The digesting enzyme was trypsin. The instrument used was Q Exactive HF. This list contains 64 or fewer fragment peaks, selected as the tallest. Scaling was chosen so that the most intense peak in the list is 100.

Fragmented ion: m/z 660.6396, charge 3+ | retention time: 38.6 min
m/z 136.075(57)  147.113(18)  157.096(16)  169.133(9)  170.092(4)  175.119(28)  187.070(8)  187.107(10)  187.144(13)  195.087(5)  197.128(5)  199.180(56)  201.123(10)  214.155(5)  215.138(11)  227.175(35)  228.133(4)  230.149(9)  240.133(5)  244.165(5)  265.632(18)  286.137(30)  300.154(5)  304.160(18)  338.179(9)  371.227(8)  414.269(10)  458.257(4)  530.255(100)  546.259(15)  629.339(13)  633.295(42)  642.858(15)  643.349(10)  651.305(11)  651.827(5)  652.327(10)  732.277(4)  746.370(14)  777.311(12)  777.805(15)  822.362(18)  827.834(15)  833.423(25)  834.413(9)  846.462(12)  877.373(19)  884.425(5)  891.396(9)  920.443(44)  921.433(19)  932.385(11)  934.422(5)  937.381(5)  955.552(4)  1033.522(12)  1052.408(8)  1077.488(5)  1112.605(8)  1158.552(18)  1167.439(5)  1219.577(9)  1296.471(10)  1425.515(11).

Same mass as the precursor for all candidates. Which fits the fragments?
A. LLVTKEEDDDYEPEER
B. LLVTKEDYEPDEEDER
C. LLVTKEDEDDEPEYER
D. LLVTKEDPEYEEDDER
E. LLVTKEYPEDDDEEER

The peptide is LLVTKEEDDDYEPEER (A).

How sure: very high, 99%
Assigned peaks: 136.075 -> imm. Y | 175.119 -> y1 | 199.180 -> a2 | 201.123 -> VT internal | 227.175 -> b2 | 230.149 -> TK internal | 265.632 -> y4^2+ | 304.160 -> y2 | 458.257 -> VTKE internal | 530.255 -> y4 | 777.311 -> y12^2+ | 822.362 -> y6 | 827.834 -> y13^2+ | 877.373 -> y14^2+ | 937.381 -> y7 | 1052.408 -> y8 | 1158.552 -> b10 | 1167.439 -> y9 | 1296.471 -> y10 | 1425.515 -> y11